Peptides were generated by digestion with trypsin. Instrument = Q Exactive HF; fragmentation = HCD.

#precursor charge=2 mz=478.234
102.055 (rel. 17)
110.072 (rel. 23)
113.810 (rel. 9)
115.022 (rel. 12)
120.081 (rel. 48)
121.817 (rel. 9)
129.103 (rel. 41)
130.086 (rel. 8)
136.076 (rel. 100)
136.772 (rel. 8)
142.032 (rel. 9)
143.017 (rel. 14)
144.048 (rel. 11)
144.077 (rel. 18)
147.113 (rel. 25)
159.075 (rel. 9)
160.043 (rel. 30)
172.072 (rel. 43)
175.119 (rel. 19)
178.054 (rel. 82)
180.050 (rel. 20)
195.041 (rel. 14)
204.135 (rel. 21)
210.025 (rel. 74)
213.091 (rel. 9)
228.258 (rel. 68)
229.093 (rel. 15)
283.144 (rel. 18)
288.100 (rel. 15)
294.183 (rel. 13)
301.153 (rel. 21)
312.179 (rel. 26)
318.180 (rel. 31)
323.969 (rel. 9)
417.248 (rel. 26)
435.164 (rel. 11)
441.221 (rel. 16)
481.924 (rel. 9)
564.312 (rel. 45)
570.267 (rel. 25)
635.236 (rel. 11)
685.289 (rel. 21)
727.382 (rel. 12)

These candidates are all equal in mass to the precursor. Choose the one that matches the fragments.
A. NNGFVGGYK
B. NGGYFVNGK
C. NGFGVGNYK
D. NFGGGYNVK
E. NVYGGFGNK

The answer is B. b and y ions that find a matching peak: 3 for A, 8 for B, 2 for C, 1 for D and 2 for E.

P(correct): 99%
Matched peaks: 120.081: imm(F), 129.103: y1-H2O, 130.086: y1-NH3, 136.076: imm(Y), 144.077: a2, 147.113: y1, 172.072: b2, 204.135: y2, 229.093: b3, 301.153: y3-NH3, 318.180: y3, 417.248: y4, 564.312: y5, 727.382: y6